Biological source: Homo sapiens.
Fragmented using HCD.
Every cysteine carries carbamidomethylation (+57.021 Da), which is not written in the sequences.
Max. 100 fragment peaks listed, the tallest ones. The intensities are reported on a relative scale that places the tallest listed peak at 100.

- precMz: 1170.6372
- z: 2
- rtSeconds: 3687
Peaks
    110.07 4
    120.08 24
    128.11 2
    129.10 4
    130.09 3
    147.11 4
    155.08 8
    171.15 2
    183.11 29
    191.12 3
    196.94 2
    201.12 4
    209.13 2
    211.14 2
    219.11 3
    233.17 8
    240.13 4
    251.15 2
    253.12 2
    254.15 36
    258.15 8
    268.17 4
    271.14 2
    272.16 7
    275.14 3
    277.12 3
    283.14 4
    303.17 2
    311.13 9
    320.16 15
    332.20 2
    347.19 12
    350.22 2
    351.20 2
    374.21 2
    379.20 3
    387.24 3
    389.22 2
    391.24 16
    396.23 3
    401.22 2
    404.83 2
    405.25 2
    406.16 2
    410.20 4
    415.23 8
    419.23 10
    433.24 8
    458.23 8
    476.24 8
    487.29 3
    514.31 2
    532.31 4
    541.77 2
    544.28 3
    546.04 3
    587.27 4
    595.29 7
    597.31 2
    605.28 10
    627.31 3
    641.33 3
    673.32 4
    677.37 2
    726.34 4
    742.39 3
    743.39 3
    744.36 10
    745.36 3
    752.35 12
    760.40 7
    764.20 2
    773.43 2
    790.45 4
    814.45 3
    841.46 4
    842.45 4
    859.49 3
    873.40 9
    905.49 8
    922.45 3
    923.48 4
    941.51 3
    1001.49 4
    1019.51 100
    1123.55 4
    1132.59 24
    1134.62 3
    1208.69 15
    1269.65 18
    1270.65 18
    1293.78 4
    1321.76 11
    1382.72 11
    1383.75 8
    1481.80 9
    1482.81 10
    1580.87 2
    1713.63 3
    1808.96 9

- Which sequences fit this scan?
  VTAFIGNGVVIHLPGLFEEAEK (confident, 99%)

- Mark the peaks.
  y9 (1019.51), b3-18 (254.15), b2-18 (183.11), Imm-F (120.08), y10 (1132.59), y11 iso1 (1270.65), y11 (1269.65), a4 (391.24), b12 (1208.69), internal TAF (320.16), y6 (752.35), y3 (347.19), b13 (1321.76), y12 (1382.72), y5 (605.28), y13 iso1 (1482.81), b4 (419.23), y13 (1481.80), y17 (1808.96), y4-18 (458.23), internal PGLF (415.23), internal TAFI (433.24), internal PG (155.08), y2-18 (258.15), y4 (476.24), b3 (272.16), b8 (760.40), b9-17 (842.45), b5 (532.31), b2 (201.12), internal PGLFEE (673.32), internal LPG (268.17), y9-18 (1001.49), y1-18 (129.10), y5-18 (587.27), Imm-H (110.07), y1 (147.11), b9-18 (841.46), y8 (922.45), b8-18 (742.39), internal PGLFE (544.28), b10-17 (941.51), internal FE (277.12), internal AF (219.11), internal AF-28 (191.12), y1-17 (130.09), y14 (1580.87), internal AFI (332.20), internal IH (251.15), b5-18 (514.31), internal FEE (406.16), internal AFIG (389.22), b4-18 (401.22), internal VIH (350.22), internal LP (211.14), internal NGV (271.14)